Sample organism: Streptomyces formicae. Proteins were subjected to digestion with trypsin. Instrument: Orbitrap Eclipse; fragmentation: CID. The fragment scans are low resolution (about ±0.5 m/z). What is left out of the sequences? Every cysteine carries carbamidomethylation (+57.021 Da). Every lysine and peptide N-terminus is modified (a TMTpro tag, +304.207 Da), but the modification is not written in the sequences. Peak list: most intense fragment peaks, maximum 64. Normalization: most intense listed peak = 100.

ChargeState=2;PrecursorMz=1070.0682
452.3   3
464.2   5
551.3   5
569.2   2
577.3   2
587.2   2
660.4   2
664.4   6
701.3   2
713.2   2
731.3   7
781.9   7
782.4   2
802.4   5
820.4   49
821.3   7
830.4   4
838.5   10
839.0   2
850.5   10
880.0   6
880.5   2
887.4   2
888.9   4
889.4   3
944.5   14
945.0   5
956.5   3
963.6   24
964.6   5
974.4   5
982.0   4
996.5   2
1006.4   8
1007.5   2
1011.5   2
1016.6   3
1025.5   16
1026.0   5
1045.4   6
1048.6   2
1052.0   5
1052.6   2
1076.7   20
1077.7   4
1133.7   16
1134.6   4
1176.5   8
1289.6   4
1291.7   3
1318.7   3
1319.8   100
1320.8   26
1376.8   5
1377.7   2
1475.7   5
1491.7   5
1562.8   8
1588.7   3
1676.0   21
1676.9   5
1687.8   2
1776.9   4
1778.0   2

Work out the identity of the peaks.
452.3 = b1, 464.2 = y5, 551.3 = b2, 577.3 = y6, 664.4 = b3, 802.4 = y9-H2O, 820.4 = y9, 821.3 = y9 M+1, 850.5 = b5, 963.6 = b6, 964.6 = b6 M+1, 1006.4 = y10, 1007.5 = y10 M+1, 1045.4 = y11-H2O, 1048.6 = a7, 1076.7 = b7, 1077.7 = b7 M+1, 1133.7 = b8, 1134.6 = b8 M+1, 1176.5 = y12, 1289.6 = y13, 1319.8 = b9, 1320.8 = b9 M+1, 1376.8 = b10, 1377.7 = b10 M+1, 1475.7 = y15, 1491.7 = b11, 1562.8 = b12, 1588.7 = y16, 1676.0 = b13, 1676.9 = b13 M+1, 1687.8 = y17, 1776.9 = b14, 1778.0 = b14 M+1

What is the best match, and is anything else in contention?
FVLGELLGWGDALTEGSA
Match probability: 0.99

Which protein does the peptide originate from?
site-specific DNA-methyltransferase (adenine-specific) (KY5_6035, A0A291QHY2), residues 86 to 103.